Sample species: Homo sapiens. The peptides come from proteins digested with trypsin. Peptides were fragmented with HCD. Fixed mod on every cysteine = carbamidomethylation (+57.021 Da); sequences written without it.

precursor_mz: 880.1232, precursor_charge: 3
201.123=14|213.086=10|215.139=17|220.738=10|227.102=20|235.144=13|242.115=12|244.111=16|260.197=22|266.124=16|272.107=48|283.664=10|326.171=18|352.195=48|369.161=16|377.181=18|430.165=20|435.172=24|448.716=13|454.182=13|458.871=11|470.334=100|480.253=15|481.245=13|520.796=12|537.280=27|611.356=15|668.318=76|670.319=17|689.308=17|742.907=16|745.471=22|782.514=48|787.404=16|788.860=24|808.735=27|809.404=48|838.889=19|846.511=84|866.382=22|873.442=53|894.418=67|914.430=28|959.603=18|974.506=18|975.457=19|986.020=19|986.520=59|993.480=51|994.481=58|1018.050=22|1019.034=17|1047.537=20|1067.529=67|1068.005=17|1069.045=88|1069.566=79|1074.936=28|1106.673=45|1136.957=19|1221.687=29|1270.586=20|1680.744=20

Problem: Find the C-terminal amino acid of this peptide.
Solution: Lysine, symbol K.

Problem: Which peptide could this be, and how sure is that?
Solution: TLHQGMPEVYNFDFITM[+15.9949]KPILK (confidence 0.99)

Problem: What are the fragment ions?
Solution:
y2	260.197
y4	470.334
y6	745.471
y7	846.511
y8	959.603
y9	1106.673
y10	1221.687
y10^2	611.356
y16^2	986.020
b2	215.139
b3	352.195
b4	480.253
b5	537.280
b6	668.318
b8	894.418
b9	993.480
b11	1270.586
y7-64	782.514
b9-18	975.457
int PEV	326.171
int VYN	377.181
b9 M+1	994.481

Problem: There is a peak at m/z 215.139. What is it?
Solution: Ion b2 is the peak at m/z 215.139: the first 2 residues (TL), charge 1+.

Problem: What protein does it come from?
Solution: Phospholipase B-like 1 (PLBD1, Q6P4A8), residues 528 to 549.

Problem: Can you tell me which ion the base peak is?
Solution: The peak at m/z 470.334 is assigned to y4, which represents the last 4 residues (PILK), charge 1+.

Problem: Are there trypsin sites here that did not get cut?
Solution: None.